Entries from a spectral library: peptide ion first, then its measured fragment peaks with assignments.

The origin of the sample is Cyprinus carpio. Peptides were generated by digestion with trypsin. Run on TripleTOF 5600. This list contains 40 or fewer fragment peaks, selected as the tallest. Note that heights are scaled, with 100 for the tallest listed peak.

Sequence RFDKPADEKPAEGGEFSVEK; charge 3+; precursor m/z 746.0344
(129.101 37%)
(169.099 12%) <int PA>
(240.135 37%)
(298.138 15%)
(304.164 17%)
(419.201 57%) <b3+>
(426.195 14%)
(462.254 12%) <y4+>
(530.278 17%) <b4-NH3+>
(544.278 54%) <b9++>
(547.302 22%) <b4+>
(575.276 22%) <y11++>
(609.321 12%) <y5+>
(634.279 32%)
(660.301 12%)
(740.021 12%) <precursor-H2O+++>
(775.322 12%)
(812.404 12%) <b7-H2O+>
(813.391 19%) <b7-NH3+>
(830.419 100%) <b7+>
(852.388 20%)
(876.413 32%)
(877.413 45%)
(931.455 12%) <b17++>
(959.452 47%) <b8+>
(976.487 25%)
(980.988 24%) <b18++>
(981.464 40%) <y9+>
(1032.469 12%)
(1033.509 17%)
(1052.464 16%)
(1087.564 42%) <b9+>
(1089.519 29%)
(1090.529 91%)
(1091.516 15%)
(1149.552 84%) <y11+>
(1219.525 12%)
(1219.584 22%)
(1320.561 10%)
(1320.635 32%)
Confidence: confident, 99%

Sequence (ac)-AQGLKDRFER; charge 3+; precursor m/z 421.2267
(114.055 15%) <b1+>
(129.101 16%)
(175.117 13%) <y1+>
(226.118 11%) <y3++>
(242.116 13%) <b2+>
(251.149 16%)
(261.154 13%)
(304.169 11%) <y4++>
(361.197 14%)
(362.202 25%)
(377.538 14%)
(377.871 43%)
(379.207 19%)
(385.754 11%)
(425.736 28%) <y6++>
(446.269 26%)
(451.228 16%) <y3+>
(482.276 11%) <y7++>
(485.257 15%)
(502.270 19%) <y8-NH3++>
(510.783 100%) <y8++>
(552.312 12%)
(557.293 11%)
(557.779 10%)
(559.363 21%)
(560.362 21%)
(565.812 11%) <y9-H2O++>
(566.299 52%) <y9-NH3++>
(574.814 67%) <y9++>
(588.365 11%)
(595.824 18%)
(672.438 12%)
(673.443 31%)
(694.344 16%)
(703.394 24%)
(705.312 13%)
(777.385 12%)
(841.383 11%)
(846.443 19%)
(850.468 40%) <y6+>
Confidence: confident, 99%